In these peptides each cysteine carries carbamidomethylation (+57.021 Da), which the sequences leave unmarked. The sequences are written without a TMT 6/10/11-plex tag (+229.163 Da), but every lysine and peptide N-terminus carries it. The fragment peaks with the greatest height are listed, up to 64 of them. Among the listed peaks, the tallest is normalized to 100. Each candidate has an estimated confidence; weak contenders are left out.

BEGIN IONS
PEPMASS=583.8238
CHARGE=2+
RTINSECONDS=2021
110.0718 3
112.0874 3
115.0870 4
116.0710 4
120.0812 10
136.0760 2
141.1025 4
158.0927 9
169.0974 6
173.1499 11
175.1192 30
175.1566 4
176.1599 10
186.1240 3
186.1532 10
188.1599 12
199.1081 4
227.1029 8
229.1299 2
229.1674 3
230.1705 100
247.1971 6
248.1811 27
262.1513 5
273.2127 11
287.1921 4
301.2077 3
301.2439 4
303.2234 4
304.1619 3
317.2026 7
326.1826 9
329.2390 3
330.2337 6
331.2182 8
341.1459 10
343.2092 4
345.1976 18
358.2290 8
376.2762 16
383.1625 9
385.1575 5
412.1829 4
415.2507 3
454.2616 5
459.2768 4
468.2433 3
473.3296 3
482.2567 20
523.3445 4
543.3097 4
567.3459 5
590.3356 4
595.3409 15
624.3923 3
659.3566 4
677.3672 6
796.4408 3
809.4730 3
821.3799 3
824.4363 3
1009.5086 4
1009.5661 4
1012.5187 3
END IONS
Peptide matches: {"TTGTSFPAR": "firm"}
Elemental formula: C48[13C]4H84N13[15N]O16; Precursor error: +3.1 ppm; Explained intensity: 38%; Cleavages seen: 5 of 8; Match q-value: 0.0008
Fragment annotation: Imm-R-NH3 at 112.0874 | Imm-F at 120.0812 | y1-NH3 at 158.0927 | y1 at 175.1192 | y2-NH3 at 229.1299 | tag ion at 230.1705 | a1 at 303.2234 | y3-NH3 at 326.1826 | b1 at 331.2182 | y3 at 343.2092 | b4 at 590.3356 | b5-H2O at 659.3566 | b5 at 677.3672 | a6 at 796.4408 | b6 at 824.4363

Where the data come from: Sample organism: Emiliania huxleyi. Digestion of the proteins employed trypsin. Fragment spectra were generated by HCD and measured on Q Exactive HF.